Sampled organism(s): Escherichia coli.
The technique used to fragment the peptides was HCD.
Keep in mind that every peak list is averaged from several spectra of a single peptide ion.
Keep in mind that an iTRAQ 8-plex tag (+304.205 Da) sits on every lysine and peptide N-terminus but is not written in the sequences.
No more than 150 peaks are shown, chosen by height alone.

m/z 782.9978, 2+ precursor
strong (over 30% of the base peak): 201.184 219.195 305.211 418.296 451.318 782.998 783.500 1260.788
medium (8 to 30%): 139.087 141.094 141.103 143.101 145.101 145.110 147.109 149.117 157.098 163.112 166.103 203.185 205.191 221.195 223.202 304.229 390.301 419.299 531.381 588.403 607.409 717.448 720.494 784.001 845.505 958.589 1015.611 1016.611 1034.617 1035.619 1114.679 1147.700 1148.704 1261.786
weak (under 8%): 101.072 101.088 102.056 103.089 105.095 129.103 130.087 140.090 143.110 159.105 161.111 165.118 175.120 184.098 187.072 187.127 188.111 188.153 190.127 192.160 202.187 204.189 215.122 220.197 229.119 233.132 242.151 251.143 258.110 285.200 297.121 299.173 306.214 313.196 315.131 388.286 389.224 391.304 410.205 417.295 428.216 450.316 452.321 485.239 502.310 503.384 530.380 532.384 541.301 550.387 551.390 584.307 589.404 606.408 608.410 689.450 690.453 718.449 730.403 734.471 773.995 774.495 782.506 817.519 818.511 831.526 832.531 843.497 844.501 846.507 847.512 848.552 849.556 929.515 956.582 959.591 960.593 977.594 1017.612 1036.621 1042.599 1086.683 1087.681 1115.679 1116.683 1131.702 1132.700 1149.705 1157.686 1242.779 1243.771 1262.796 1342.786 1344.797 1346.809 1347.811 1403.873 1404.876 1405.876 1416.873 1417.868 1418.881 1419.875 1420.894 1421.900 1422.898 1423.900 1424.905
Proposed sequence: IIGEQLGVK (prob. 0.99)
Mods: only the fixed ones | Calculated monoisotopic mass: 1563.9810 Da | Intensity explained: 53% | Backbone bonds with an ion: 8 of 8 | Order taken from the database: none
Assignments:
* 451.318 = y1
* 550.387 = y2
* 607.409 = y3
* 720.494 = y4
* 848.552 = y5
* 977.594 = y6
* 1034.617 = y7
* 1147.700 = y8
* 418.296 = b1
* 531.381 = b2
* 588.403 = b3
* 717.448 = b4
* 845.505 = b5
* 958.589 = b6
* 1015.611 = b7
* 1114.679 = b8
* 532.384 = y2-H2O
* 589.404 = y3-H2O
* 831.526 = y5-NH3
* 390.301 = a1
* 503.384 = a2
* 689.450 = a4
* 817.519 = a5
* 1086.683 = a8
* 773.995 = precursor-H2O^2
* 782.998 = precursor^2
* 297.121 = GEQ-H2O internal
* 299.173 = QLG internal
* 315.131 = GEQ internal
* 428.216 = IGEQ internal
* 101.072 = immonium Q
* 102.056 = immonium E
* 305.211 = intact tag
* 306.214 = intact tag 13C
* 391.304 = a1 13C
* 419.299 = b1 13C
* 452.321 = y1 13C
* 551.390 = y2 13C
* 608.410 = y3 13C
* 690.453 = a4 13C
* 718.449 = b4 13C
* 774.495 = precursor-H2O^2 13C
* 783.500 = precursor^2 13C
* 784.001 = precursor^2 13C2
* 818.511 = a5 13C
* 832.531 = y5-NH3 13C
* 846.507 = b5 13C
* 847.512 = b5 13C2
* 849.556 = y5 13C
* 959.591 = b6 13C
* 960.593 = b6 13C2
* 1016.611 = b7 13C
* 1017.612 = b7 13C2
* 1035.619 = y7 13C
* 1036.621 = y7 13C2
* 1087.681 = a8 13C
* 1115.679 = b8 13C
* 1116.683 = b8 13C2
* 1148.704 = y8 13C
* 1149.705 = y8 13C2